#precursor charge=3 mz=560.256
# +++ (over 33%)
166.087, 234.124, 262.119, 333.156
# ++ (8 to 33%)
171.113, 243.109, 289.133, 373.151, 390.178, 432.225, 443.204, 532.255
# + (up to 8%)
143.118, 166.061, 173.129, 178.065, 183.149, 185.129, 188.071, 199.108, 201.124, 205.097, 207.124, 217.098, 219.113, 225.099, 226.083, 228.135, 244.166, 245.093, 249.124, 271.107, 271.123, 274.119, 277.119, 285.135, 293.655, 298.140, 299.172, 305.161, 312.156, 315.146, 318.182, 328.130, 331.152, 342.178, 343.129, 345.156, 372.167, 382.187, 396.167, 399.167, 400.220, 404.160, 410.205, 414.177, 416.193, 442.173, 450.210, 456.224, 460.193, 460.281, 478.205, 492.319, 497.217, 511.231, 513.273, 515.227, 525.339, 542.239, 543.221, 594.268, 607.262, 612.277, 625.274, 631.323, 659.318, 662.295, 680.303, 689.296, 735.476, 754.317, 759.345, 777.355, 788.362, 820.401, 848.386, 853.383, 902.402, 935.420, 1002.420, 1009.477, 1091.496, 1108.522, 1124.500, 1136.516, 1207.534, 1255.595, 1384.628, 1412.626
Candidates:
#1 C[+57.0215]KDGVVENPHFETF | 99%
Chemical formula: C74H107N19O24S | Intensity explained: 19% | Backbone bonds with an ion: 9 of 13 | From protein: Beta-lactamase-like protein 2 homolog (Y53F4B.39, Q95Q18) | Protein's organism: Caenorhabditis elegans | Order not fixed by the main ion series: C1-K2, G4-V6, F11-E12
Fragment annotation: y1 166.09, y2-H2O 249.12, b2-H2O 271.12, b2 289.13, b3 404.16, b5-H2O 542.24, b5-NH3 543.22, a6 631.32, b6 659.32, y5-H2O 662.30, y5 680.30, y6-H2O 759.35, y6 777.36, b7 788.36, b8 902.40, a10 1108.52, b10 1136.52, a12 1384.63, b12 1412.63

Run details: Species of origin: Caenorhabditis elegans. Sample conditions: strain: syp-4::ha(ie29); gfp::cosa-1(meIs8); genotype: HA-tagged SYP-4, GFP-tagged COSA-1; material: meiotic nuclei from germline; time: young adult (48 hours after L1); medium: peptone-enriched nematode growth medium with E. coli OP50; treatment: bait: anti-HA antibody (SYP-4::HA); extract: anti-HA immunoprecipitation, in-gel digestion. Proteins were subjected to digestion with chymotrypsin.